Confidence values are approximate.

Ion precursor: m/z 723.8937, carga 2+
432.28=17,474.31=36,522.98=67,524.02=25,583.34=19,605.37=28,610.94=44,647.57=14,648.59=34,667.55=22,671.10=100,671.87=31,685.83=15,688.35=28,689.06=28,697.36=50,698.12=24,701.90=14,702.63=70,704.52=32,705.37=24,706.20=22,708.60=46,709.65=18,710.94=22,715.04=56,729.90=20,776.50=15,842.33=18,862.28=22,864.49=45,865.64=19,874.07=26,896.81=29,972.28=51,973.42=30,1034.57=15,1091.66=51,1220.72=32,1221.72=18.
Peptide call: ILEGGLC[+57.0215]VMSVLR
Match confidence: confident
Monoisotopic mass: 1445.7734 Da
Mass error: -0.4 ppm
Cleavages seen: 8 of 12
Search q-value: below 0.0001
Measured neutral mass: 1445.773 Da
Peak labels:
y(4)	474.31
y(5)	605.37
y(6)	704.52
y(7)	864.49
y(9)	1034.57
y(10)	1091.66
y(11)	1220.72
y(11)++	610.94
y(12)++	667.55
b(6)	583.34
p-H2O++	715.04
y(7) iso1	865.64
y(11) iso1	1221.72

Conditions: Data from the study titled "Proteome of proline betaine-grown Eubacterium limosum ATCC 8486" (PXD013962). Source species: Eubacterium limosum. Conditions of this sample: strain: ATCC 8486; material: cells; medium: defined medium with 50 mM proline betaine; treatment: growth substrate proline betaine. For digestion, trypsin was used. Mass spectrometer used: Orbitrap Fusion. Fragment m/z values are accurate only to about 0.5.